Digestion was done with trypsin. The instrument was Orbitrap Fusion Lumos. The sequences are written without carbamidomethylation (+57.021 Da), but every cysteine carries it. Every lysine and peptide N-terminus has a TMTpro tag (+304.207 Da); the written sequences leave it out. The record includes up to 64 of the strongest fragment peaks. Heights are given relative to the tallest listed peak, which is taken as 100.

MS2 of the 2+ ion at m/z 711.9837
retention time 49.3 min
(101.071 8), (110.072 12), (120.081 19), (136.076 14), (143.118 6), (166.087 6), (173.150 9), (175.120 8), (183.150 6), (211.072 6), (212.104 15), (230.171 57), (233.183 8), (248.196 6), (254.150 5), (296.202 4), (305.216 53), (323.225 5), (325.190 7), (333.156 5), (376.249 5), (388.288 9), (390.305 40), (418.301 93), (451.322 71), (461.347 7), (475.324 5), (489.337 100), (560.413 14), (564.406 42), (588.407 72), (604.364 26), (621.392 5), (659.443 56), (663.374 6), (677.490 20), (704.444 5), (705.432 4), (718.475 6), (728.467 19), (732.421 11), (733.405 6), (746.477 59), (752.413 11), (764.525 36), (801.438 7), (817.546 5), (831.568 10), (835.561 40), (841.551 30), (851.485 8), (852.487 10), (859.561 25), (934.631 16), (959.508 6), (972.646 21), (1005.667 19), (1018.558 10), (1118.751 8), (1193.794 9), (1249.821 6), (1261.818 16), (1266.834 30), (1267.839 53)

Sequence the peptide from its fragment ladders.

Precursor neutral mass is 1421.953 Da (m/z 711.9837, charge state 2+).

Stepping through the y ions from the C-terminus, beginning from water plus a proton (19.018):
y1 451.322: +432.304 = K(+304.21)
y2 564.406: +113.084 = L/I
y3 677.490: +113.084 = L/I
y4 764.525: +87.035 = S
y5 835.561: +71.036 = A
y6 934.631: +99.070 = V
y7 1005.667: +71.036 = A
Final y -> MH+: 417.29 = L/I with the terminal +304.21

Take a proton (1.007) as the start and read the b series from the N-terminus:
b1 418.301: +417.294 = L/I with the terminal +304.21
b2 489.337: +71.036 = A
b3 588.407: +99.070 = V
b4 659.443: +71.036 = A
b5 746.477: +87.034 = S
b6 859.561: +113.084 = L/I
b7 972.646: +113.085 = L/I
Remaining mass between the last b ion and MH+ - H2O: 432.30 = K(+304.21)

matched_peptide = LAVASLLK; calculated_mass = 1421.947 Da. Note that the steps do not separate L from I.

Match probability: 0.99
Peak identities:
305.22	tag ion
390.31	a1
418.30	b1
451.32	y1
461.35	a2
489.34	b2
560.41	a3
564.41	y2
588.41	b3
659.44	b4
677.49	y3
728.47	b5-H2O
746.48	b5
764.53	y4
817.55	y5-H2O
831.57	a6
835.56	y5
841.55	b6-H2O
859.56	b6
934.63	y6
972.65	b7
1005.67	y7